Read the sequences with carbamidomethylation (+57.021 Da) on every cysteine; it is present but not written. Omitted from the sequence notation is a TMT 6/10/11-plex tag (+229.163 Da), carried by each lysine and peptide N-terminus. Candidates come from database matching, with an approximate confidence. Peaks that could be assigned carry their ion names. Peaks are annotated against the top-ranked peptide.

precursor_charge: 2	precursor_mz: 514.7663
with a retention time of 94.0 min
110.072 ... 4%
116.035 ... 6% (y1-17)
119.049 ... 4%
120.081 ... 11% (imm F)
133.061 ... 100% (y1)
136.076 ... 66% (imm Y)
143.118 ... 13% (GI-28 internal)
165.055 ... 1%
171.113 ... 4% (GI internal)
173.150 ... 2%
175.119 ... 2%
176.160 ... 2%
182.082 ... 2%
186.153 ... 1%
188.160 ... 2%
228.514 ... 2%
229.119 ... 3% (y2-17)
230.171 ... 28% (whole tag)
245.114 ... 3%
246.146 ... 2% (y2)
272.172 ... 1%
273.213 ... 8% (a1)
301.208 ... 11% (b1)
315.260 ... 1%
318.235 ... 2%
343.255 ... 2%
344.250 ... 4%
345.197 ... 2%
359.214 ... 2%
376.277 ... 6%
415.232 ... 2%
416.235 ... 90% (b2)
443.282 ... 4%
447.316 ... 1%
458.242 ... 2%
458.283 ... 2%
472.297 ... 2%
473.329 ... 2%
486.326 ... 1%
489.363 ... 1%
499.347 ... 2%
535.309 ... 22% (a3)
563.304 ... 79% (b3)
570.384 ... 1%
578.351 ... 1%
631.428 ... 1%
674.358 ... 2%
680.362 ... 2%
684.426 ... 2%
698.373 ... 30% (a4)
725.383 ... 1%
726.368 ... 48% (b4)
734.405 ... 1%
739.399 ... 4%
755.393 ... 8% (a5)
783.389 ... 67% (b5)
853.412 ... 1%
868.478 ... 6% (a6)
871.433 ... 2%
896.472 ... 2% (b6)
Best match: ADFYGIN
Estimated confidence: fairly confident, 95%
Modifications: only the fixed ones
Molecular formula: C45[13C]4H70N9[15N]O14
Calculated monoisotopic mass: 1027.5178 Da
Precursor error: +0.3 ppm
Bond coverage: 6 of 6
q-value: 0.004
Peptide ends: one end was not made by the enzyme
Stretches of unproven order: none

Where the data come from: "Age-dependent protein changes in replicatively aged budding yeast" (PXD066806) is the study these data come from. This sample is of Saccharomyces cerevisiae origin. Nuclei isolated with a kit, bead-beaten in urea buffer, reduced, alkylated, methanol/chloroform precipitated, trypsin digested, C18 desalted, TMT labelled and pooled; nano C18 LC, 2 h gradient, Q Exactive HF-X, HCD MS2. Conditions of this sample: strain: BY4743 (diploid); material: isolated nuclei. Digestion of the proteins employed trypsin.